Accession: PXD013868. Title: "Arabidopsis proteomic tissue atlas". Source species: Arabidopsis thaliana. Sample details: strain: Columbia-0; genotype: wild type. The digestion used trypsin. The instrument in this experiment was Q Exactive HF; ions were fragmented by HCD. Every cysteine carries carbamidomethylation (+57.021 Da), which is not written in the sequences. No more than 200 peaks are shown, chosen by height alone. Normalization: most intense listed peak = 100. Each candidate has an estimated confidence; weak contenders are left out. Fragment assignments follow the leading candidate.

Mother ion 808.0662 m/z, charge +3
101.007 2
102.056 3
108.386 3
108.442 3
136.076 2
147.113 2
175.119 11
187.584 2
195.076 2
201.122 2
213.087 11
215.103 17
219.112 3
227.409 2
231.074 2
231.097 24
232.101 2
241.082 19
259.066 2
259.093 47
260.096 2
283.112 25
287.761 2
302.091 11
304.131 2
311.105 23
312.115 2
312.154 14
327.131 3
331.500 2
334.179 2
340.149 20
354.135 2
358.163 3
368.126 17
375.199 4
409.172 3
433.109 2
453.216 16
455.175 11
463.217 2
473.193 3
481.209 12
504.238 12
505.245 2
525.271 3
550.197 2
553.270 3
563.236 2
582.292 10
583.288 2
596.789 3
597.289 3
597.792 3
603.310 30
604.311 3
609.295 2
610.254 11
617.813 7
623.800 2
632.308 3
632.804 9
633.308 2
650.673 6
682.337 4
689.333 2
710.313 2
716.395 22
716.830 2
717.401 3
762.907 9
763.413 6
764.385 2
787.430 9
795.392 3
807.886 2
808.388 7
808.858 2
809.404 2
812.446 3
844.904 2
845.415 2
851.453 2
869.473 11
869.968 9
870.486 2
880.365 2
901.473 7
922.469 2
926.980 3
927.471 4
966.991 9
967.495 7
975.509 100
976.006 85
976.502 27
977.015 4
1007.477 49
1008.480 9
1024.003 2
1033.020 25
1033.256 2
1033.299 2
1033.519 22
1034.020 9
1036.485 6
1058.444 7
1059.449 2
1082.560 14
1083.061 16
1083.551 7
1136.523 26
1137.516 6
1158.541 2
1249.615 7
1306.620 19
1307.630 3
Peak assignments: 975.509 -> y17^2; 976.006 -> y17^2 isotope; 259.093 -> b2; 603.310 -> y5; 976.502 -> y17^2 2nd isotope; 1033.020 -> y18^2; 231.097 -> a2; 716.395 -> y6; 1033.519 -> y18^2 isotope; 340.149 -> b3-H2O; 241.082 -> b2-H2O; 215.103 -> int. VD; 1083.061 -> y19^2 isotope; 1082.560 -> y19^2; 312.154 -> int. VDP; 504.238 -> y4; 213.087 -> int. DP; 455.175 -> b4-H2O; 175.119 -> y1; 869.473 -> y15^2; 582.292 -> int. PIEQN; 966.991 -> y17-NH3^2; 787.430 -> y7; 632.804 -> b11^2; 1034.020 -> y18^2 2nd isotope; 869.968 -> y15^2 isotope; 762.907 -> y13^2; 901.473 -> y8; 967.495 -> y17-NH3^2 isotope; 763.413 -> y13^2 isotope; 375.199 -> y3; 604.311 -> y5 isotope; 358.163 -> b3; 812.446 -> y14^2; 327.131 -> int. PDN; 926.980 -> y16^2; 473.193 -> b4; 717.401 -> y6 isotope; 102.056 -> a1; 260.096 -> b2 isotope; 880.365 -> b8-H2O; 623.800 -> b11-H2O^2; 633.308 -> b11^2 isotope; 1024.003 -> y18-H2O^2; 844.904 -> b15-H2O^2; 232.101 -> a2 isotope; 505.245 -> y4 isotope
Candidate sequences:
#1 EEVDPDNVRPIEQNAIVEAER, probability 99%
Elemental formula: C101H164N30O39 | Calculated monoisotopic mass: 2421.1772 Da | Precursor error: -0.2 ppm | Share of listed intensity explained: 63% | Cleavages seen: 15 of 20 | Neutral mass: 2421.177 Da
Probably mixed in: M[Oxidation]YGIEPDLETYNR, charge 2, m/z 808.87; its peaks: 311.105 -> b2; 368.126 -> b3; 481.209 -> b4; 553.270 -> y4; 610.254 -> b5; 1007.477 -> y8; 1136.523 -> y9; 1249.615 -> y10; 1306.620 -> y11